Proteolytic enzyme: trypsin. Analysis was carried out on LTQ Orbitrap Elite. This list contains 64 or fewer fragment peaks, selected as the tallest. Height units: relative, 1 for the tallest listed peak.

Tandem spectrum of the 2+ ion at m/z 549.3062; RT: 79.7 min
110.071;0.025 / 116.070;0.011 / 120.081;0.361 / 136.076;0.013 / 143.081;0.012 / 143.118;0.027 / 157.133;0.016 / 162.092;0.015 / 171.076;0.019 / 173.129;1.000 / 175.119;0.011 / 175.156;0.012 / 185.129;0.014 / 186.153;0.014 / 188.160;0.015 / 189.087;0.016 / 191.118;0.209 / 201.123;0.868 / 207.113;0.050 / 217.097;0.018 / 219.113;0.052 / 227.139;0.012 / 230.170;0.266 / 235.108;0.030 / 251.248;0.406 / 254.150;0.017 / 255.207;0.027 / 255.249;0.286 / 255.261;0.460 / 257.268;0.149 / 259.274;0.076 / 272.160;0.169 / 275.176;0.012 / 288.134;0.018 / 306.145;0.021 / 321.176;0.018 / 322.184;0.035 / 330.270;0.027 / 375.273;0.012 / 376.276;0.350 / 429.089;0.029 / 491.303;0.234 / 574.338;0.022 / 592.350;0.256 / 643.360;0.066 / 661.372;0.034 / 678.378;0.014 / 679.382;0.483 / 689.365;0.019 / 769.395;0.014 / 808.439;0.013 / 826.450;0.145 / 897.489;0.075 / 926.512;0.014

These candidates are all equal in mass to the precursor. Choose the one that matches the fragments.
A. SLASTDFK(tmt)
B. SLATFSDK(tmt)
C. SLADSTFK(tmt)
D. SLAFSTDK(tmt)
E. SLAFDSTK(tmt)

D
Ion matches (b and y): 5 for A, 6 for B, 5 for C, 8 for D and 6 for E.

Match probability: 0.99
Peak assignments: 376.276 (y1), 491.303 (y2), 592.350 (y3), 679.382 (y4), 826.450 (y5), 897.489 (y6), 201.123 (b2), 272.160 (b3), 574.338 (y3-H2O), 661.372 (y4-H2O), 808.439 (y5-H2O), 254.150 (b3-H2O), 173.129 (a2), 157.133 (LA-CO internal), 171.076 (ST-H2O internal), 185.129 (LA internal), 189.087 (ST internal), 191.118 (AF-CO internal), 207.113 (FS-CO internal), 217.097 (FS-H2O internal), 219.113 (AF internal), 235.108 (FS internal), 288.134 (AFS-H2O internal), 306.145 (AFS internal), 120.081 (Imm-F), 230.170 (intact tag)